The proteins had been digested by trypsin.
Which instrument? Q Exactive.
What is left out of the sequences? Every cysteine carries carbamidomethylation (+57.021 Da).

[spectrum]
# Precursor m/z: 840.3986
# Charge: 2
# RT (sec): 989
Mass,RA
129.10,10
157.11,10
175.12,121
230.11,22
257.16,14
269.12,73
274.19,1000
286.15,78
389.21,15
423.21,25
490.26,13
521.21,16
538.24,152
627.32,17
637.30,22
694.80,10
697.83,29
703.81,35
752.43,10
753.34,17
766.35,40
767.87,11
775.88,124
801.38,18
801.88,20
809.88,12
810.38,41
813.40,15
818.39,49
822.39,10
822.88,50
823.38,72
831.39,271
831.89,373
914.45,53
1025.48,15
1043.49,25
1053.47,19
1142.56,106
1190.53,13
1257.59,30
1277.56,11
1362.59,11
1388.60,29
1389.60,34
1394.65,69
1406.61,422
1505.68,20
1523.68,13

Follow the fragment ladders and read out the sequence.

The precursor at m/z 840.3986 with charge 2+ has a neutral mass of 1678.783 Da.

y ions read from the C-terminal end; the starting point is water plus a proton (19.018):
y1 175.12: +156.10 = R
y2 274.19: +99.07 = V
y3 389.21: +115.02 = D
y4 490.26: +101.05 = T
y5 627.32: +137.06 = H
y6 813.40: +186.08 = W
y7 914.45: +101.05 = T
y8 1043.49: +129.04 = E
y9 1142.56: +99.07 = V
y10 1257.59: +115.03 = D
y11 1394.65: +137.06 = H
Last y ion to whole peptide (MH+): 285.14 = possibly E + R, or V + W

The b series is read from the N-terminus and starts from a proton (1.007):
b2 286.15: +285.14 = possibly E + R, or V + W
b3 423.21: +137.06 = H
b4 538.24: +115.03 = D
b5 637.30: +99.06 = V
b6 766.35: +129.05 = E
b8 1053.47: +287.12 = possibly T + W
b9 1190.53: +137.06 = H
b11 1406.61: +216.08 = possibly D + T, or E + S
b12 1505.68: +99.07 = V
From the last b ion up to MH+ less water: 156.10 = R

Putting the steps together: <285.14>HDVETWHTDVR. This is not a full sequence.

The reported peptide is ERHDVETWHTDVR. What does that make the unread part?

- ER: calculated 285.144, observed 285.14
Calculated mass 1678.781 Da; observed 1678.783 Da.

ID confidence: 99%
Explained peaks: 157.11 [y1-18], 175.12 [y1], 257.16 [y2-17], 269.12 [b2-17], 274.19 [y2], 286.15 [b2], 389.21 [y3], 423.21 [b3], 490.26 [y4], 521.21 [b4-17], 538.24 [b4], 627.32 [y5], 637.30 [b5], 694.80 [b11-18(2+)], 697.83 [y11(2+)], 703.81 [b11(2+)], 753.34 [b12(2+)], 766.35 [b6], 775.88 [y12(2+)], 813.40 [y6], 831.39 [p-18(2+)], 831.89 [p-17(2+)], 914.45 [y7], 1025.48 [y8-18], 1043.49 [y8], 1053.47 [b8], 1142.56 [y9], 1190.53 [b9], 1257.59 [y10], 1388.60 [b11-18], 1389.60 [b11-18 13C], 1394.65 [y11], 1406.61 [b11], 1505.68 [b12]